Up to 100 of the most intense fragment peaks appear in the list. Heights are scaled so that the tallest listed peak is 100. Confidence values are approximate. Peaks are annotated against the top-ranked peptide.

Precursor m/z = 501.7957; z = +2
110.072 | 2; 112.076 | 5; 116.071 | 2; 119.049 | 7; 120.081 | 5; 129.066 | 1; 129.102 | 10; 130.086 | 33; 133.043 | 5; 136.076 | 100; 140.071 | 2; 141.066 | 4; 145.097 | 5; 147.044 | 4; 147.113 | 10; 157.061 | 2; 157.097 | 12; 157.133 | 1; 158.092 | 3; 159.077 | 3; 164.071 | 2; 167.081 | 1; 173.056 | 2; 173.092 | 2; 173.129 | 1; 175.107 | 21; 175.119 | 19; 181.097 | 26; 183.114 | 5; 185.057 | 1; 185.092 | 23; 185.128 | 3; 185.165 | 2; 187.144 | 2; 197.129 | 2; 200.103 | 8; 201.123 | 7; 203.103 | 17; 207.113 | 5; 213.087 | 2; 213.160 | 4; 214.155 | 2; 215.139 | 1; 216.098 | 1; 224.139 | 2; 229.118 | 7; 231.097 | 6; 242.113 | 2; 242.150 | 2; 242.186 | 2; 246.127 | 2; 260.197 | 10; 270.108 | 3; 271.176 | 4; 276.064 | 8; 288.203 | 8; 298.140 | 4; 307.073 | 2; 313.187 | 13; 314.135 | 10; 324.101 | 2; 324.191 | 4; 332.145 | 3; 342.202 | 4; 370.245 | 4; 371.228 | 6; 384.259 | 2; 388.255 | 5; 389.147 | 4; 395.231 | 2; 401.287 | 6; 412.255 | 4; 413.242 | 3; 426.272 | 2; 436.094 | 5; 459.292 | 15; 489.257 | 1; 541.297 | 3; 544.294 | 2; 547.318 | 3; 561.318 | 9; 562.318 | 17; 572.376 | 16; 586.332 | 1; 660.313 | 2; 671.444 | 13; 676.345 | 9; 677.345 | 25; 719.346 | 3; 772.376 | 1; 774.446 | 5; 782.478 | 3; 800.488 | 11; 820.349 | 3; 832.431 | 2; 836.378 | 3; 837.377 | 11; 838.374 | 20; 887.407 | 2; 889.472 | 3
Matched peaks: 147.11 is y1; 260.20 is y2; 388.26 is y3; 459.29 is y4; 572.38 is y5; 671.44 is y6; 800.49 is y7; 203.10 is b2; 332.15 is b3; 544.29 is b5; 129.10 is y1-H2O; 130.09 is y1-NH3; 242.19 is y2-H2O; 370.25 is y3-H2O; 371.23 is y3-NH3; 782.48 is y7-H2O; 185.09 is b2-H2O; 314.14 is b3-H2O; 175.11 is a2; 313.19 is int. LAQ; 324.19 is int. EVL-H2O; 342.20 is int. EVL; 412.26 is int. VLAQ; 413.24 is int. EVLA; 426.27 is int. LAQI
Leading candidate: TTEVLAQIK
Reliability: near certain
Mods: none
Monoisotopic mass: 1001.5757 Da
Precursor error: +1.1 ppm
Matched intensity: 34%
Backbone bonds with an ion: 7 of 8

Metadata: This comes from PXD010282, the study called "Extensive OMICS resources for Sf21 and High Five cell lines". The study covers Spodoptera frugiperda and Trichoplusia ni. Experimental condition: strain: Sf21; material: cells; extract: tryptic peptides, high pH reversed-phase prefractionated; method: MaxQuant Andromeda peak list, HCD FTMS. The sample was digested using trypsin. Multiply charged fragments may be listed at their singly charged m/z, since the data were charge-deconvoluted.